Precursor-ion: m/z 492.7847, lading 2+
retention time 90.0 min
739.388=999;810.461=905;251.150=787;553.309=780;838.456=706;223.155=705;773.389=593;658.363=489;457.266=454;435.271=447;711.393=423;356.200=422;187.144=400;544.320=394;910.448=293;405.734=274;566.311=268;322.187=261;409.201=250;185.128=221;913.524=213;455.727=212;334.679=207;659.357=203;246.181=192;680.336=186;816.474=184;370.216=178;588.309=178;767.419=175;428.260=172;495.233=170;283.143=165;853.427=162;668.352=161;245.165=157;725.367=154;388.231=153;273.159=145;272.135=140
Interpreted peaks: 246.181 = y2, 457.266 = y7^2+, 553.309 = b5, 668.352 = internal PIRDW, 711.393 = a6, 739.388 = b6, 767.419 = internal PIRDWV, 810.461 = a7, 816.474 = y6, 838.456 = b7, 913.524 = y7
Shortlist:
* APIRDWVK | 98%
Modifications: none | Molecular formula: C46H73N13O11 | Monoisotopic mass: 983.5553 Da | Precursor error: -0.4 ppm | Matched intensity: 38% | Source protein: Isocitrate dehydrogenase [NADP] (icd, Q8KFH5) | Location: 465-472 | Protein's organism: Chlorobaculum tepidum | Observed mass: 983.555 Da | Order not fixed by the main ion series: I3-D5

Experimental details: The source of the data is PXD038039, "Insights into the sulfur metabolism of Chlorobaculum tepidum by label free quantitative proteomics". In terms of species, the sample is from Chlorobaculum tepidum TLS. Sample conditions: material: whole cell lysate; time: 20 hours post incubation. Digestion was done with trypsin. Acquired with HCD fragmentation.